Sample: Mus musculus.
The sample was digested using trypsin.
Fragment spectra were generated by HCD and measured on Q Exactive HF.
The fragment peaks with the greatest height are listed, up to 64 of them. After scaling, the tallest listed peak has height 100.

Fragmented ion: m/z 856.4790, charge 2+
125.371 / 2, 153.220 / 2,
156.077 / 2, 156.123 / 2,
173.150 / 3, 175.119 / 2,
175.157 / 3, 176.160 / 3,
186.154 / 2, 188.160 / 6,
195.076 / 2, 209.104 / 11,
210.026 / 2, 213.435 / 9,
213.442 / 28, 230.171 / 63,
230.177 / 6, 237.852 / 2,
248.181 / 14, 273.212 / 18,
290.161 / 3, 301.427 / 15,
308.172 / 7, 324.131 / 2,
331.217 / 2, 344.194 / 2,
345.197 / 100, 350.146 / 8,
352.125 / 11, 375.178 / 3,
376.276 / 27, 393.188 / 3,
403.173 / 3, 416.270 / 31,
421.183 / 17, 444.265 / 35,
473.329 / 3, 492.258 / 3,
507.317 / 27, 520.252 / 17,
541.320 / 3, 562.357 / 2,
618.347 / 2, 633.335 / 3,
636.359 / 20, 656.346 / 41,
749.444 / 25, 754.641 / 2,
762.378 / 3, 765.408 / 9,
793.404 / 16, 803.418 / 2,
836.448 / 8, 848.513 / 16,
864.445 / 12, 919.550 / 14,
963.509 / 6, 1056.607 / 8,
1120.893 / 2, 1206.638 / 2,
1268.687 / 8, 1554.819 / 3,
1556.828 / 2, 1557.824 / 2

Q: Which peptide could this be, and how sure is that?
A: (+229.16)-DVPDHAVLEMK(+229.16) (confident, 99%)

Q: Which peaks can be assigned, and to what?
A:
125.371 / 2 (none), 153.220 / 2 (none),
156.077 / 2 (none), 156.123 / 2 (none),
173.150 / 3 (none), 175.119 / 2 (none),
175.157 / 3 (none), 176.160 / 3 (none),
186.154 / 2 (none), 188.160 / 6 (none),
195.076 / 2 (none), 209.104 / 11 (HA internal),
210.026 / 2 (none), 213.435 / 9 (none),
213.442 / 28 (none), 230.171 / 63 (cleaved tag),
230.177 / 6 (none), 237.852 / 2 (none),
248.181 / 14 (none), 273.212 / 18 (none),
290.161 / 3 (none), 301.427 / 15 (none),
308.172 / 7 (HAV internal), 324.131 / 2 (DHA internal),
331.217 / 2 (none), 344.194 / 2 (none),
345.197 / 100 (b(1)), 350.146 / 8 (PDH internal),
352.125 / 11 (none), 375.178 / 3 (none),
376.276 / 27 (y(1)), 393.188 / 3 (none),
403.173 / 3 (none), 416.270 / 31 (a(2)),
421.183 / 17 (PDHA internal), 444.265 / 35 (b(2)),
473.329 / 3 (none), 492.258 / 3 (none),
507.317 / 27 (y(2)), 520.252 / 17 (PDHAV internal),
541.320 / 3 (b(3)), 562.357 / 2 (none),
618.347 / 2 (y(3)-H2O), 633.335 / 3 (PDHAVL internal),
636.359 / 20 (y(3)), 656.346 / 41 (b(4)),
749.444 / 25 (y(4)), 754.641 / 2 (none),
762.378 / 3 (none), 765.408 / 9 (a(5)),
793.404 / 16 (b(5)), 803.418 / 2 (none),
836.448 / 8 (a(6)), 848.513 / 16 (y(5)),
864.445 / 12 (b(6)), 919.550 / 14 (y(6)),
963.509 / 6 (b(7)), 1056.607 / 8 (y(7)),
1120.893 / 2 (none), 1206.638 / 2 (none),
1268.687 / 8 (y(9)), 1554.819 / 3 (none),
1556.828 / 2 (none), 1557.824 / 2 (none)

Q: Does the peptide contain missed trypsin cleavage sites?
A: Missed sites: 0.